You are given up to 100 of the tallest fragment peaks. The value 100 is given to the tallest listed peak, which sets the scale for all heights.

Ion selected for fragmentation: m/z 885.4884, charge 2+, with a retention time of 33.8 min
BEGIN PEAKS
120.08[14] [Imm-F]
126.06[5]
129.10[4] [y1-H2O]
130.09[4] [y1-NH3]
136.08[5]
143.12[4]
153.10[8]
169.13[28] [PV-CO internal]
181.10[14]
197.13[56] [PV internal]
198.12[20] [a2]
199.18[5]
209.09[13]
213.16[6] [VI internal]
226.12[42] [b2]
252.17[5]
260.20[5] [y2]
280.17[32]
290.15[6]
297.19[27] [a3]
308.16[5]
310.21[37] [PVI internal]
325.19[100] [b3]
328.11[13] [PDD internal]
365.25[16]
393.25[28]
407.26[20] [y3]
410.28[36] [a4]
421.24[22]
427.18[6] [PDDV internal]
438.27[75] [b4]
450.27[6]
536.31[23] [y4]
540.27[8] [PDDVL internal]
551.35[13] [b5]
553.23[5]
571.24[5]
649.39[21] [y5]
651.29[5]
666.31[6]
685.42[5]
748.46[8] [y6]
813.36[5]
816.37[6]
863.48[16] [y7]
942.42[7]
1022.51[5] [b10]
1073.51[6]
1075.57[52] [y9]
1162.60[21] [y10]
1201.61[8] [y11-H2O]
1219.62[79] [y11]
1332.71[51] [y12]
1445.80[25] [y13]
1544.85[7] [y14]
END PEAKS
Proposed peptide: (+57.02)-APVILGSPDDVLEFLK
Estimated probability: 60%
Measured neutral mass: 1768.962 Da

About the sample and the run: The sample was sourced from Homo sapiens. Sample conditions: material: sputum. The digest was prepared with trypsin. The spectra were recorded on Q Exactive HF.